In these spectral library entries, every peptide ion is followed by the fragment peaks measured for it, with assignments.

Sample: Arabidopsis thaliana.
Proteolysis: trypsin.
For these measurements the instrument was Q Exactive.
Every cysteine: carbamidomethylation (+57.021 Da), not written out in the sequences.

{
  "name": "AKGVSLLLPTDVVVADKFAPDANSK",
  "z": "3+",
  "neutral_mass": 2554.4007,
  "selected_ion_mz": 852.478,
  "ms2": {"339.21": [49, "b4-NH3"], "419.22": [97, "y4"], "427.29": [24, "int. SLLL"], "470.30": 44, "489.26": [36, "y9 2+"], "512.27": [48, "int. PTDVV"], "528.36": 29, "556.34": [35, "b6"], "583.37": 48, "611.34": [38, "int. PTDVVV"], "631.31": [232, "y6"], "641.45": 20, "669.42": [98, "b7"], "681.87": 51, "702.34": [117, "y7"], "731.39": 26, "754.52": [25, "a8"], "782.51": [187, "b8"], "829.14": 44, "846.78": 163, "849.42": [169, "y8"], "879.44": 33, "887.46": [556, "y17 2+"], "935.99": 28, "944.00": [356, "y18 2+"], "977.51": [120, "y9"], "1001.04": 103, "1075.54": 33, "1092.54": [220, "y10"], "1095.64": [94, "b11"], "1100.60": [220, "y21 2+"], "1143.61": 66, "1146.57": 40, "1163.57": [376, "y11"], "1179.64": 57, "1194.72": [114, "b12"], "1262.65": [357, "y12"], "1294.80": 58, "1361.72": [151, "y13"], "1773.90": [1000, "y17"]}
}
Est. probability: 0.99

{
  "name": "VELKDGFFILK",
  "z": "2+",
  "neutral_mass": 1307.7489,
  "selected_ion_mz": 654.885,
  "ms2": {"467.21": 243, "484.29": [299, "y8 2+"], "540.83": [458, "y9 2+"], "580.28": 144, "585.32": [78, "b5"], "596.35": 374, "605.35": [186, "y10 2+"], "708.37": 361, "724.44": [287, "y6"], "789.41": [154, "b7"], "821.46": [349, "y7-H2O"], "839.47": [1000, "y7"], "936.48": [367, "b8"], "967.56": [689, "y8"], "1049.57": [255, "b9"], "1080.65": [880, "y9"]}
}
Est. probability: 0.99